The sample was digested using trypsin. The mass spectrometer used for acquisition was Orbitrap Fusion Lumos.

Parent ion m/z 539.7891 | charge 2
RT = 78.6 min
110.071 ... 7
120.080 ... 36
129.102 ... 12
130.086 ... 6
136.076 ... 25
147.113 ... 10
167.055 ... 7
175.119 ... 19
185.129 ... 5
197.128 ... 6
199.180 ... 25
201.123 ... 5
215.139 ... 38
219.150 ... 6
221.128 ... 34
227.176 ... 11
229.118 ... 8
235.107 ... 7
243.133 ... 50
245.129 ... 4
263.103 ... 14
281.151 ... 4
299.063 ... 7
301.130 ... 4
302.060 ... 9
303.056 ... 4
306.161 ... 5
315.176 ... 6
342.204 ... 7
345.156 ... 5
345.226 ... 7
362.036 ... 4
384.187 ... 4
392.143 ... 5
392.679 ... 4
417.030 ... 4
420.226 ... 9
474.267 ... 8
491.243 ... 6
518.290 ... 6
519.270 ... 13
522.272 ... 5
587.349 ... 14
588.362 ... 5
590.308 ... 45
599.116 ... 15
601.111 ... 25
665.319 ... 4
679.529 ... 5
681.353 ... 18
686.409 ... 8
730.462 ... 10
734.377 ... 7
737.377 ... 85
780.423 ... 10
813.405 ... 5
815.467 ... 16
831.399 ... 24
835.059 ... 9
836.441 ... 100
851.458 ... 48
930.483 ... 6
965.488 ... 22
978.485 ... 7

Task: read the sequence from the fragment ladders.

A precursor at m/z 539.7891 with charge 2+ means a neutral mass of 1077.564 Da.

Reading the y ions from the C-terminus, with water plus a proton (19.018) as the start:
y1 175.119: +156.101 = R
y2 306.161: +131.042 = M
y4 519.270: +213.109 = a mass that would fit G + R, or N + V
y5 590.308: +71.038 = A
y6 737.377: +147.069 = F
y7 836.441: +99.064 = V
y8 965.488: +129.047 = E
From the last y ion to the intact peptide (MH+): 113.08 = L/I

b ladder from the N-terminus, baseline proton = 1.007:
b2 243.133: +242.126 = a mass that would fit E + L/I, or K + N
b3 342.204: +99.071 = V

That gives LEVFA[213.109 Da]MR; these steps do not settle the rest. L stands for leucine or isoleucine, which have the same mass.

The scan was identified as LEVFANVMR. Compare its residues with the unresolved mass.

Gap 213.109 -> NV (213.111)
Whole peptide: calculated 1077.564 Da, measured 1077.564.

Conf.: 99%
Ions assigned:
- y1, 175.12
- y2, 306.16
- y4, 519.27
- y5, 590.31
- y6, 737.38
- y7, 836.44
- y8, 965.49
- b2, 243.13
- b3, 342.20
- a2, 215.14
- EV-28 internal, 201.12
- EV internal, 229.12
- immonium F, 120.08
Another precursor seems to contribute: LIAVYELTR, 2+, precursor 539.32. Ions: b2 227.18, y4 518.29, y5 681.35, y6 780.42, y7 851.46